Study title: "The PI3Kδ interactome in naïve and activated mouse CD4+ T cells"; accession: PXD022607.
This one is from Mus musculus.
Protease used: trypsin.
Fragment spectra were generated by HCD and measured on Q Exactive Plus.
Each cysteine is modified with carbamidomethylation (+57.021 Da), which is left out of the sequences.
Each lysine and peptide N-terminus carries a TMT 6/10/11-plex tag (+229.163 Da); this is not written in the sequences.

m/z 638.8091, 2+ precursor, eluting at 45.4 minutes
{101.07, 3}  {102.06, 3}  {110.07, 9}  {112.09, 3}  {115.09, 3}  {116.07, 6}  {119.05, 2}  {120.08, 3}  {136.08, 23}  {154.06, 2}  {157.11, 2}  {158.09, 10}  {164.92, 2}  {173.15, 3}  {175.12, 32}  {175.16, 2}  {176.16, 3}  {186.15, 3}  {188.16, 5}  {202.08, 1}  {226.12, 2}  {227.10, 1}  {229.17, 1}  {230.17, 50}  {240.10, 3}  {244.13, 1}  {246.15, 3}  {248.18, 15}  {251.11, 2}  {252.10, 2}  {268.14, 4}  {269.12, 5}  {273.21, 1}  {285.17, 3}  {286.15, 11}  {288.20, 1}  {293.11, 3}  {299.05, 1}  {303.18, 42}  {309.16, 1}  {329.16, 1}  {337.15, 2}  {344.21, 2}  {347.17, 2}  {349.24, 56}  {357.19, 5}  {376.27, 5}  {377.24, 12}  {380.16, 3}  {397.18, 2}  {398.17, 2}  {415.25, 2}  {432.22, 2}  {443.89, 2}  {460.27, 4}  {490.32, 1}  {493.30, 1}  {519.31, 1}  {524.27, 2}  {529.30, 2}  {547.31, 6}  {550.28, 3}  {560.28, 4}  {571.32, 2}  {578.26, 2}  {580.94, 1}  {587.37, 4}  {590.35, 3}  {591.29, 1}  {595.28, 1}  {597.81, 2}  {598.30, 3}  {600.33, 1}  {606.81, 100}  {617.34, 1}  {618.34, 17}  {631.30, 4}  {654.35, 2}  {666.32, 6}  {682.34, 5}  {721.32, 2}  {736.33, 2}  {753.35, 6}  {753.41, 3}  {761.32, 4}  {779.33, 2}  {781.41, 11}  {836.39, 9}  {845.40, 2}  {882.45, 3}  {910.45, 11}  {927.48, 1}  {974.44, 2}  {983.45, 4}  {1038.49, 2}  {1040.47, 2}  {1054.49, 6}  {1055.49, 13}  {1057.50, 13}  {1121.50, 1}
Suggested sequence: FM[Oxidation]SAYEQR (prob. 99%)
Modified residues: oxidation on M2
Mass error: -6.6 ppm
Share of listed intensity explained: 68%
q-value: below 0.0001
Protein: Splicing factor 3A subunit 2 (Sf3a2, Q62203)
Species: Mus musculus
Precursor neutral mass: 1275.604 Da
Peak assignments: immonium Q at 101.07, immonium E at 102.06, immonium R-NH3 at 112.09, immonium F at 120.08, immonium Y at 136.08, y1-H2O at 157.11, y1-NH3 at 158.09, y1 at 175.12, cleaved tag at 230.17, y2-H2O at 285.17, y2-NH3 at 286.15, y2 at 303.18, a1 at 349.24, b1 at 377.24, y3 at 432.22, b2-CH4SO at 460.27, b2 at 524.27, b3-CH4SO at 547.31, y4-NH3 at 578.26, y4 at 595.28, precursor-CH4SO^2+ at 606.81, b4-CH4SO at 618.34, a4 at 654.35, y5 at 666.32, b4 at 682.34, y6-NH3 at 736.33, y6 at 753.35, b5-CH4SO at 781.41, y7-CH4SO at 836.39, b5 at 845.40, b6-CH4SO at 910.45, b6 at 974.44